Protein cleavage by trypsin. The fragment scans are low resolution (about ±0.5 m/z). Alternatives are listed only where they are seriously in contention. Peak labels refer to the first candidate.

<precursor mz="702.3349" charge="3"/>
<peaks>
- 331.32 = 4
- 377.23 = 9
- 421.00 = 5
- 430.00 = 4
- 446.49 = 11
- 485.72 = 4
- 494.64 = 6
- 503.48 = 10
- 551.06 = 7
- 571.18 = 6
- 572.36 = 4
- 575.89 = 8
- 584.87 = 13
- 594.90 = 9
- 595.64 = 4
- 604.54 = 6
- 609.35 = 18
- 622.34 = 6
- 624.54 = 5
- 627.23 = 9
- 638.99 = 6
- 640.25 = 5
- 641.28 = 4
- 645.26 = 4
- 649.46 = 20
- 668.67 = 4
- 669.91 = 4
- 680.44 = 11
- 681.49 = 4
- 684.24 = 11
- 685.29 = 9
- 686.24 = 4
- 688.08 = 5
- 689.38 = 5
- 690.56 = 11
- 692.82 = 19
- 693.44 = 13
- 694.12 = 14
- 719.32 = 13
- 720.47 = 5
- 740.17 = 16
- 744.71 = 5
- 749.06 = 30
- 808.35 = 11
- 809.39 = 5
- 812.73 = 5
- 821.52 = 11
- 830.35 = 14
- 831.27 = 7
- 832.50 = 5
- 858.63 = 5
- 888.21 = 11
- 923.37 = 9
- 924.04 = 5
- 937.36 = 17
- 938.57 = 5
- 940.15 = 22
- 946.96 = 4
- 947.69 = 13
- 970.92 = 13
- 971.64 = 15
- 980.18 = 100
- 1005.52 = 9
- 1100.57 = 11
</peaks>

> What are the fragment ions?
y3+ +ALK 331.32 | y4+ +D 446.49 | y5+ +Y 609.35 | y6+ +A 680.44 | y7+ +Q 808.35 | y8+ +E 937.36 | y9+ +Y 1100.57 | y9++ 551.06 | y10++ +F 624.54 | b8+ 858.63 | b9+ +F 1005.52 | b9++ 503.48 | b10++ +Y 584.87 | b11++ +E 649.46 | b13++ +QA 749.06 | b15++ +YD 888.21 | b16++ +A 923.37 | b17++ +L 980.18 | b10-H2O++ 575.89 | b14-H2O++ 821.52 | b14++ or a8+ 830.35 | y6+ iso1 681.49 | y7+ iso1 809.39

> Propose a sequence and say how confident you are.
SNRVDSQAFYEQAYDALK
P(correct): 0.99
Could also be: -

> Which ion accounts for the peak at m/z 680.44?
m/z 680.44 is due to y6+, that is, the last 6 residues (AYDALK), charge 1+.

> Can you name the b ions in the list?
b8, b9, b10, b11, b13, b15, b16 and b17.